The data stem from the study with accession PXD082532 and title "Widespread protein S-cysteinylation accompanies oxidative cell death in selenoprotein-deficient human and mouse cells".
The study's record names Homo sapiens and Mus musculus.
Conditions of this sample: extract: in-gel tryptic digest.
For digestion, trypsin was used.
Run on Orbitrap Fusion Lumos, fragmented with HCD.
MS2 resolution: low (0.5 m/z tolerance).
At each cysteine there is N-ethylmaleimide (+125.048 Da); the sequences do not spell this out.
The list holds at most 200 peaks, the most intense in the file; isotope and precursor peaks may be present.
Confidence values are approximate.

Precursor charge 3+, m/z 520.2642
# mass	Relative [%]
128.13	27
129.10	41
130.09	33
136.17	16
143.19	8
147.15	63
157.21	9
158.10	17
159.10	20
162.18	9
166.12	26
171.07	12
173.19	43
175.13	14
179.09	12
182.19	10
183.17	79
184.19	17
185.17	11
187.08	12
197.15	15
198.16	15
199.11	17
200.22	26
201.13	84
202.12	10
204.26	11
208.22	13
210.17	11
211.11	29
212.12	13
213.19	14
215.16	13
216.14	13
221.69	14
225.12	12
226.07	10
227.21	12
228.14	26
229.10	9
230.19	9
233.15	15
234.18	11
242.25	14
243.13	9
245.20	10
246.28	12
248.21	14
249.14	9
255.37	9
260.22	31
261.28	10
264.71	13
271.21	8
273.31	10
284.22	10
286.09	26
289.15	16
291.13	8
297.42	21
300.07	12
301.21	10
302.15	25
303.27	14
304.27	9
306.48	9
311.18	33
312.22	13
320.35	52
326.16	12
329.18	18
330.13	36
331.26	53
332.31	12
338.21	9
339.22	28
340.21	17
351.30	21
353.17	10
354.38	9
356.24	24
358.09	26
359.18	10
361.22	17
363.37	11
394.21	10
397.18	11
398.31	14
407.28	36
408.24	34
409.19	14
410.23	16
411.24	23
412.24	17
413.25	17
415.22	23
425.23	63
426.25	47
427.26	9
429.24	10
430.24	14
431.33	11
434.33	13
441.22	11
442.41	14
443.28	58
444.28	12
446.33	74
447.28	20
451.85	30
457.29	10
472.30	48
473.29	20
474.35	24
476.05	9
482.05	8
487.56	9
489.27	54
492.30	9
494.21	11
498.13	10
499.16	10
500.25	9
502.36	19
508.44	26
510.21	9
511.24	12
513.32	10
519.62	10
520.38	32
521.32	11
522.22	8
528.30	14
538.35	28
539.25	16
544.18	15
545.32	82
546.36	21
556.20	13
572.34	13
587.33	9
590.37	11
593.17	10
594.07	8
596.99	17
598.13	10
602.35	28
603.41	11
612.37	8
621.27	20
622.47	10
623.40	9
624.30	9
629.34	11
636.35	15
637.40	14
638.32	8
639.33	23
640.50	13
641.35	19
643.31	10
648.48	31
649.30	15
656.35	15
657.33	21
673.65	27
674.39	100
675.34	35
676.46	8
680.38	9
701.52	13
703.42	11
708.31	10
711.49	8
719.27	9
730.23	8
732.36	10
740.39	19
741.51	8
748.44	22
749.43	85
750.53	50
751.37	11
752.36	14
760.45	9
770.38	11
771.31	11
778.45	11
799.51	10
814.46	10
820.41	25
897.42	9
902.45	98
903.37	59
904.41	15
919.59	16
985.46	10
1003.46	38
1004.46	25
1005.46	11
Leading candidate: QVQSLTCEVDALK (near certain, 99%)
PTMs: only the fixed ones; Chemical formula: C66H111N17O24S; Monoisotopic mass: 1557.7709 Da; Explained intensity: 26%; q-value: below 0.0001; Neutral mass: 1557.771 Da; Order taken from the database: Q1-V2, S4-L5
Explained peaks:
y1-H2O 129.10
y1 147.15
b2 228.14
y2 260.22
b6-H2O 2+ 320.35
y3 331.26
b3 356.24
b4-H2O 425.23
b4 or b7 2+ 443.28
y4 446.33
y4 13C 447.28
y7 2+ 451.85
y5 545.32
y5 13C 546.36
y10 2+ 602.35
y6 674.39
y6 13C 675.34
y7 902.45
y7 13C 903.37
y8 1003.46
y8 13C 1004.46